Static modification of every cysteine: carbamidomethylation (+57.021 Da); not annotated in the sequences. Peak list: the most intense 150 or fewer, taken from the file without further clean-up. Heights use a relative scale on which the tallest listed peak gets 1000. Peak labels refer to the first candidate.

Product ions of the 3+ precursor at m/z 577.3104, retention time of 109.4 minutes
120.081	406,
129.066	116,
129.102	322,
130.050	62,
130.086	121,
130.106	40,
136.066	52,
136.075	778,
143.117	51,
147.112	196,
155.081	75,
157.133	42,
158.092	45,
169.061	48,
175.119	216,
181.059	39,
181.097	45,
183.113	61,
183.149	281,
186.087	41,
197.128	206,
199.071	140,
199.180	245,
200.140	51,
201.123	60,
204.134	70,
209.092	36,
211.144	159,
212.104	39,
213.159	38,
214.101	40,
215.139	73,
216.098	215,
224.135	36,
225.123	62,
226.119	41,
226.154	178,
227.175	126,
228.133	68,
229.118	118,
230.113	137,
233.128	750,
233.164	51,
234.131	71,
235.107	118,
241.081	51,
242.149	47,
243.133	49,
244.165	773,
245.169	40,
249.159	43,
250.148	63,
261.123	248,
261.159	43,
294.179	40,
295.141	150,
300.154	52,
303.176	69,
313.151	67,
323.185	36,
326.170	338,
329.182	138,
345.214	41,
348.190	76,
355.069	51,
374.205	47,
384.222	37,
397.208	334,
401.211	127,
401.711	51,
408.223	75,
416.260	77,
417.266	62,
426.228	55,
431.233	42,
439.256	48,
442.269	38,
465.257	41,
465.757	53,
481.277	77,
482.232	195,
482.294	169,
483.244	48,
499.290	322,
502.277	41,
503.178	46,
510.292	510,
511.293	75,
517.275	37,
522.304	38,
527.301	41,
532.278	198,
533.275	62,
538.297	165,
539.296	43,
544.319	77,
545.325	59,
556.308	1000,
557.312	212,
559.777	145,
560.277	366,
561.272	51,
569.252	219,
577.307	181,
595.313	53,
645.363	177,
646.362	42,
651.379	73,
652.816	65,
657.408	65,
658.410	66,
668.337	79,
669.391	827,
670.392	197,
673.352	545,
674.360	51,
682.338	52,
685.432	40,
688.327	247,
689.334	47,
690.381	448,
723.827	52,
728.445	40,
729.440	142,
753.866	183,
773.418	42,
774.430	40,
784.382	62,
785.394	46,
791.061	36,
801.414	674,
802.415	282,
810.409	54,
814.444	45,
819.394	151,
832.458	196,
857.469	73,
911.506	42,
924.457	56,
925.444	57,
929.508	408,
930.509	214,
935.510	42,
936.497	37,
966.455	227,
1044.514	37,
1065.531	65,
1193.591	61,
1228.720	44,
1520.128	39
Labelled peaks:
| m/z | ion |
|---|---|
| 147.112 | y1 |
| 244.165 | y2 |
| 345.214 | y3 |
| 499.290 | y5 |
| 250.148 | y5²⁺ |
| 556.308 | y6 |
| 669.391 | y7 |
| 832.458 | y8 |
| 929.508 | y9 |
| 465.257 | y9²⁺ |
| 211.144 | b2 |
| 439.256 | b4 |
| 510.292 | b5 |
| 673.352 | b6 |
| 801.414 | b7 |
| 129.102 | y1-H2O |
| 130.086 | y1-NH3 |
| 226.154 | y2-H2O |
| 384.222 | y4-H2O |
| 481.277 | y5-H2O |
| 538.297 | y6-H2O |
| 651.379 | y7-H2O |
| 814.444 | y8-H2O |
| 408.223 | y8-NH3²⁺ |
| 911.506 | y9-H2O |
| 784.382 | b7-NH3 |
| 1044.514 | b9-NH3 |
| 183.149 | a2 |
| 482.294 | a5 |
| 645.363 | a6 |
| 773.418 | a7 |
| 577.307 | precursor³⁺ |
| 155.081 | int. GP |
| 201.123 | int. LD-CO |
| 212.104 | int. GPG |
| 226.119 | int. QP |
| 229.118 | int. LD |
| 233.128 | int. PY-CO |
| 235.107 | int. AY |
| 261.123 | int. PY |
| 300.154 | int. LDA |
| 313.151 | int. GPGT |
| 326.170 | int. PLD |
| 374.205 | int. PYL |
| 397.208 | int. PLDA |
| 688.327 | int. PLDAYQ |
| 136.075 | Y immonium |
| 130.106 | y1-H2O 13C |
| 234.131 | int. PY-CO 13C |
| 245.169 | y2 13C |
| 511.293 | b5 13C |
| 539.296 | y6-H2O 13C |
| 557.312 | y6 13C |
| 646.362 | a6 13C |
| 670.392 | y7 13C |
| 674.360 | b6 13C |
| 689.334 | int. PLDAYQ 13C |
| 802.415 | b7 13C |
| 930.509 | y9 13C |
Plausible peptides:
  IPLDAYQPYLGPGTPK [0.99]
Mods: none | Chemical formula: C82H124N18O23 | Mass error: +0.4 ppm | Species: Mus musculus | Precursor neutral mass: 1728.909 Da | Order taken from the database: I1-P2, L3-D4, P12-G13
Likely co-fragmented peptide: LLANQQVFHISCFR/3 at m/z 578.30, with y1 175.119, b2 227.175, y4 569.252, y5 682.338, y6 819.394, y7 966.455, y8 1065.531, y9 1193.591

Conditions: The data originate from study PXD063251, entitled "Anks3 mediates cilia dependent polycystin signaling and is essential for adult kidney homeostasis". Sample source (organism): Mus musculus. Recorded for this sample: strain: Pkd1 flox/flox; Pax8rtTA; TetOCre; material: primary kidney cell culture; extract: anti-Anks3 immunoprecipitate, 75 kDa gel band. Enzyme used for proteolysis: trypsin. Tandem mass spectra were obtained on Q Exactive Plus.